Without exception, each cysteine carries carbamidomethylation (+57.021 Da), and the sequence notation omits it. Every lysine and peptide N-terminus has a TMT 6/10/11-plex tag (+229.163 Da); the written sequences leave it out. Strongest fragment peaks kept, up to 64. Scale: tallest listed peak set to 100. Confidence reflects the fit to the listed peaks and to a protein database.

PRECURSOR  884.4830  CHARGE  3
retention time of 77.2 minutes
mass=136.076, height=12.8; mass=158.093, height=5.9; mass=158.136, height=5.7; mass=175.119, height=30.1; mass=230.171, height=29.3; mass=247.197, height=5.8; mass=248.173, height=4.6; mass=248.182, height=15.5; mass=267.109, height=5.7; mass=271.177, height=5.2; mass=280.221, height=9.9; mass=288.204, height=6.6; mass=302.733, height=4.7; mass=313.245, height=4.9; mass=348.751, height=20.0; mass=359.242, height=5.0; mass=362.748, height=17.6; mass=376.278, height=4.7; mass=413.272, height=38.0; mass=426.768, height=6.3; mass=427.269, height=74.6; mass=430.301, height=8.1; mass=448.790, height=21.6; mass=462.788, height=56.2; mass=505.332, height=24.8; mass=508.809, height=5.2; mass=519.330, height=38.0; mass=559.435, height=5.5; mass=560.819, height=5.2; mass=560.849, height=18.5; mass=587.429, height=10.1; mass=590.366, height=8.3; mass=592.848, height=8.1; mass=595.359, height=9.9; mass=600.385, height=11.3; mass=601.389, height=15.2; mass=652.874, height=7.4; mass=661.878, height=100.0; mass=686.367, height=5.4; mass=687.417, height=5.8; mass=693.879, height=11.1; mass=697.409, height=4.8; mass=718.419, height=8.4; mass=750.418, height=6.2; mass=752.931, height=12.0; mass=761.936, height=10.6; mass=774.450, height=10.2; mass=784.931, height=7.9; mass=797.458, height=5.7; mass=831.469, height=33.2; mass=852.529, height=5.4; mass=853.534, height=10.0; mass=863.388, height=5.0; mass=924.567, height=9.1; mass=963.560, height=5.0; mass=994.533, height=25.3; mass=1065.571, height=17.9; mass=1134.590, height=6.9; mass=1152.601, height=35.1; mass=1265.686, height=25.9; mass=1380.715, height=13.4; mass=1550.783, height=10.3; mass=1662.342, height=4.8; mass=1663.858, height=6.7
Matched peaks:
b3++ 427.269
b4++ 462.788
b5++ 519.330
y11 1152.601
y8 831.469
y1 175.119
tag ion 230.171
y12 1265.686
y9 994.533
y10 1065.571
b2++ 362.748
y13 1380.715
imm. Y 136.076
y5 600.385
b8++ 693.879
y15-CH4SO 1550.783
y7 774.450
b1 587.429
b3 853.534
b4 924.567
b6++ 592.848
b10-H2O++ 784.931
y11-H2O 1134.590
y16-CH4SO 1663.858
y2 288.204
b9++ 750.418
y1-NH3 158.093
y6 687.417
internal HE 267.109
a1 559.435
y2-NH3 271.177
y3 359.242
Plausible peptides: {"KHEALM(+15.99)SDLSAYGSSIQALR": "very high"}
Modified residues: oxidation on M6 | Chemical formula: C109[13C]8H193N29[15N]2O36S | Monoisotopic mass: 2650.4154 Da | Explained intensity: 58% | Bond coverage: 18 of 19 | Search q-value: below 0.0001 | From protein: Spectrin alpha chain, non-erythrocytic 1 (Sptan1, P16546) | Residues: 931-950 | Species: Mus musculus | Order not fixed by the main ion series: I16-Q17

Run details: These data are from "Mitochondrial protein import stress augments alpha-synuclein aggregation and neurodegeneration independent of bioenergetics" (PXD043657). The analysed material came from Mus musculus. Recorded for this sample: material: spinal cord, Triton X-100 insoluble fraction; extract: 0.5% Triton X-100 insoluble fraction. The proteins underwent trypsin digestion. Instrument used: Orbitrap Fusion Lumos.